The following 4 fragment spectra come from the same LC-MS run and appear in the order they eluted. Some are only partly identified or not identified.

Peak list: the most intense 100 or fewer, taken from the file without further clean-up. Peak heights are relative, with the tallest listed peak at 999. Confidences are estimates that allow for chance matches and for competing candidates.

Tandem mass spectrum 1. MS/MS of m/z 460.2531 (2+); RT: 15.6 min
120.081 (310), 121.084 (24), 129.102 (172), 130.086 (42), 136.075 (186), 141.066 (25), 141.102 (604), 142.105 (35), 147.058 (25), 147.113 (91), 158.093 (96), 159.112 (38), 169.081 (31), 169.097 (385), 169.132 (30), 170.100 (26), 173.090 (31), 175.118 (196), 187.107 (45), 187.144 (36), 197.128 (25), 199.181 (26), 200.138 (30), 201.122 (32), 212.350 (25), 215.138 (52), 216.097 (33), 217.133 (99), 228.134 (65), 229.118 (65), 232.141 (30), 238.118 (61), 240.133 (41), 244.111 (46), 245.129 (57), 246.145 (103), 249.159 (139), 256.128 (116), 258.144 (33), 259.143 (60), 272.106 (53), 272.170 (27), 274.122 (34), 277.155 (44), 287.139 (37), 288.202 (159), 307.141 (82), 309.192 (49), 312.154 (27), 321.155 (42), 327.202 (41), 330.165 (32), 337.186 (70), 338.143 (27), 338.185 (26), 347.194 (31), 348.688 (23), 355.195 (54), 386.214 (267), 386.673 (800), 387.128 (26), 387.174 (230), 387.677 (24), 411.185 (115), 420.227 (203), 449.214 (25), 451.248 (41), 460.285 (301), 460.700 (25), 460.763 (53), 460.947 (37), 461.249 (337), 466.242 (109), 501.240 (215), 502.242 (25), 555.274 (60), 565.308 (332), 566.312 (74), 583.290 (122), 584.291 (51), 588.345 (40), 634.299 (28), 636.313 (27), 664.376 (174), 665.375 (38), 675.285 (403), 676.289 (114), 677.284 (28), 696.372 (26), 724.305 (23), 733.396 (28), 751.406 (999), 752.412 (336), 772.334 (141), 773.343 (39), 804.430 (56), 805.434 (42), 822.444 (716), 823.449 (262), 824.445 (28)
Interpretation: PASVVQYR, near certain
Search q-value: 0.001
Neutral mass: 918.492 Da
Labelled peaks: 751.406 (y6), 822.444 (y7), 141.102 (a2), 169.097 (b2), 752.412 (y6 13C), 565.308 (y4), 823.449 (y7 13C), 175.118 (y1), 136.075 (imm. Y), 664.376 (y5), 256.128 (b3), 466.242 (y3), 158.093 (y1-NH3), 566.312 (y4 13C), 337.186 (b4-H2O), 228.134 (a3), 238.118 (b3-H2O), 804.430 (y7-H2O), 355.195 (b4), 187.107 (internal SV), 321.155 (y2-NH3), 805.434 (y7-H2O 13C), 240.133 (internal ASV-H2O), 451.248 (precursor-H2O++), 327.202 (a4), 159.112 (internal SV-CO), 665.375 (y5 13C), 142.105 (a2 13C), 258.144 (internal ASV), 824.445 (y7 13C2), 733.396 (y6-H2O), 338.185 (y2), 170.100 (b2 13C), 449.214 (y3-NH3)

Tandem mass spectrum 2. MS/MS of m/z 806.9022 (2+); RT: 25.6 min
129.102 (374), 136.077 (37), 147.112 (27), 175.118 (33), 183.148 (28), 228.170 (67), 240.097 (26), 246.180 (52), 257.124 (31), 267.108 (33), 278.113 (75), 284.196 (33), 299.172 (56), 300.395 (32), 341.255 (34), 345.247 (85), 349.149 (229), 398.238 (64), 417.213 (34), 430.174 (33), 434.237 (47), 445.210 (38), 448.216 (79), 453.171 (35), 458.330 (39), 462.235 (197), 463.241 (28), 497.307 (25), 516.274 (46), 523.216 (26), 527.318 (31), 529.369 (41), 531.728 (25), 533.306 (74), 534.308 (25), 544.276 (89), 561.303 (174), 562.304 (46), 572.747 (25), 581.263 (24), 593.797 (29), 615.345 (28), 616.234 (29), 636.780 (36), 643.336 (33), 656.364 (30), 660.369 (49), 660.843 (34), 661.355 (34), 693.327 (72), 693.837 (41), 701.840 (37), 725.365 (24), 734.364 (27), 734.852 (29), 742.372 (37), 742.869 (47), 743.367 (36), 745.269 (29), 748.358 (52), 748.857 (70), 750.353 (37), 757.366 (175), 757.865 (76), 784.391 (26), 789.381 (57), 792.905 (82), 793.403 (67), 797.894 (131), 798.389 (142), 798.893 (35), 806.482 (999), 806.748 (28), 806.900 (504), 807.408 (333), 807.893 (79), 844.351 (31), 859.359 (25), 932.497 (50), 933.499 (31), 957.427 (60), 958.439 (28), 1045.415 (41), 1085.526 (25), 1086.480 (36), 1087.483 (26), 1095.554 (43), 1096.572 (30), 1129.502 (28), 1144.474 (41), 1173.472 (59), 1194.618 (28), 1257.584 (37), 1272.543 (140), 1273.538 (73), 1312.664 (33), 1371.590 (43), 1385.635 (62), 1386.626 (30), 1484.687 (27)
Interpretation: unknown
Neutral mass: 1611.790 Da

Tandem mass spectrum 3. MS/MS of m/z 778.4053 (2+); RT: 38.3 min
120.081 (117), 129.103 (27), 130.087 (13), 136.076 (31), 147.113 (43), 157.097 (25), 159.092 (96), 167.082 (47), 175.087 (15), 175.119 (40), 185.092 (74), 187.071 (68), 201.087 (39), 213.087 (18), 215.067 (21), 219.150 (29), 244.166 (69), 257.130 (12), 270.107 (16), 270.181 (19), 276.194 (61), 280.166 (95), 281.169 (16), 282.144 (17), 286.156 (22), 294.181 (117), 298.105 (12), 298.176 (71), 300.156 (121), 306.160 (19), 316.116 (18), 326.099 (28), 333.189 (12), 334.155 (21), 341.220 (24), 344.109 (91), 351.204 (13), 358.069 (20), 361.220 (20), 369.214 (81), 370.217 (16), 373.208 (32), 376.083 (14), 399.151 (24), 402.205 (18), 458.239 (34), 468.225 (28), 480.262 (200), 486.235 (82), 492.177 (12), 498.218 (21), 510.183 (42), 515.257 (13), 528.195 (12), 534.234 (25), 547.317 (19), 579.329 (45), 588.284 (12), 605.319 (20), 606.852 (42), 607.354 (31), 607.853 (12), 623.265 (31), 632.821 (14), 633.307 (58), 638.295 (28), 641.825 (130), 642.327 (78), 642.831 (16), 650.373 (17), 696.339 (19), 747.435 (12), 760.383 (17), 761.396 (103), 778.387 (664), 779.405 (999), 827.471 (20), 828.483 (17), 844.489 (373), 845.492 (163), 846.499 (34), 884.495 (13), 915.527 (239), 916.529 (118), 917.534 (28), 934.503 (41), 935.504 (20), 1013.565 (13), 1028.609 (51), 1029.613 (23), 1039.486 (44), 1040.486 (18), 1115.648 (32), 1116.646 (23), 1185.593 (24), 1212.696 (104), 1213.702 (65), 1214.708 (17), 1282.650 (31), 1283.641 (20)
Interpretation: (fo)-EGEPSIAPSLTLTGR, likely
Neutral mass: 1554.796 Da
Labelled peaks: 844.489 (y8), 915.527 (y9), 845.492 (y8 13C), 916.529 (y9 13C), 1212.696 (y12), 280.166 (internal PSI-H2O), 344.109 (b3), 369.214 (internal PSIA), 298.176 (internal PSI), 187.071 (a2), 1213.702 (y12 13C), 1028.609 (y10), 606.852 (y12++), 510.183 (b5-H2O), 175.119 (y1), 846.499 (y8 13C2), 1115.648 (y11), 373.208 (internal TLTG), 623.265 (b6-H2O), 607.354 (y12++ 13C), 917.534 (y9 13C2), 326.099 (b3-H2O), 1116.646 (y11 13C), 1029.613 (y10 13C), 215.067 (b2), 827.471 (y8-NH3), 547.317 (y5), 316.116 (a3), 1214.708 (y12 13C2), 281.169 (internal PSI-H2O 13C), 370.217 (internal PSIA 13C), 528.195 (b5), 333.189 (y3), 747.435 (y7), 607.853 (y12++ 13C2)

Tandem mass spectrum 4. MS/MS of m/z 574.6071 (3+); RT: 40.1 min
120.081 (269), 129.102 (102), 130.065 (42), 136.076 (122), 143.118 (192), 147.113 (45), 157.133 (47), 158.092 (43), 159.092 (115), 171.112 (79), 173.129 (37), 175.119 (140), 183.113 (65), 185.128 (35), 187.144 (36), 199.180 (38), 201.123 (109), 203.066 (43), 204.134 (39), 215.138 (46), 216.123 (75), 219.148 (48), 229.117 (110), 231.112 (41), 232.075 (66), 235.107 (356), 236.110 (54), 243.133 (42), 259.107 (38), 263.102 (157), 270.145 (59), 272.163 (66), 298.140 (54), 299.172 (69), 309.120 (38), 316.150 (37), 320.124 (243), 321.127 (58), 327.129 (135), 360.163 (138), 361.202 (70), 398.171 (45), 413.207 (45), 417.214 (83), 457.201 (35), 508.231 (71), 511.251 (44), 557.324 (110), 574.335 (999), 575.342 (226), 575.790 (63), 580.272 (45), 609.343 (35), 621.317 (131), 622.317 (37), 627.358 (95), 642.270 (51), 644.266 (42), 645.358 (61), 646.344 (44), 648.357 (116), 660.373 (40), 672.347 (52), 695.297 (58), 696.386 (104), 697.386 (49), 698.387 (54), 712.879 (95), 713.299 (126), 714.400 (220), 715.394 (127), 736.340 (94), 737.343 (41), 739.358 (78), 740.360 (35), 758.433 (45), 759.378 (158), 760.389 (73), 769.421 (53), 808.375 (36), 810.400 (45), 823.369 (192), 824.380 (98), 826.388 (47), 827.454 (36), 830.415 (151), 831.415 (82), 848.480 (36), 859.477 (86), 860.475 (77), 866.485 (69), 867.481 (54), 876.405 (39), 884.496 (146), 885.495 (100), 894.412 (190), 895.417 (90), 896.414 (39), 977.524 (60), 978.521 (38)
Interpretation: IDSPGGDALASDLM(ox)WR with an M+2 precursor, likely / IDSPGGDALASDLMW(ox)R with an M+2 precursor, long shot
Neutral mass: 1720.799 Da (M+2 peak)
Labelled peaks for the first candidate: 823.369 (y6), 894.412 (y7), 759.378 (y6-CH4SO), 830.415 (y7-CH4SO), 175.119 (y1), 360.163 (y5-NH3++), 327.129 (internal PGGD), 621.317 (y4), 713.299 (b8), 159.092 (imm. W), 229.117 (b2), 201.123 (a2), 824.380 (y6 13C), 736.340 (y5), 895.417 (y7 13C), 831.415 (y7-CH4SO 13C), 508.231 (y3), 361.202 (y2), 695.297 (b8-H2O), 298.140 (b3-H2O), 672.347 (y5-CH4SO), 642.270 (b7), 826.388 (b9), 413.207 (b4), 511.251 (internal PGGDAL), 158.092 (y1-NH3), 737.343 (y5 13C), 876.405 (y7-H2O), 896.414 (y7 13C2), 316.150 (b3), 622.317 (y4 13C), 808.375 (b9-H2O)

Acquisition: Organism: Arabidopsis thaliana. The digesting enzyme was trypsin. Measured on Q Exactive (HCD).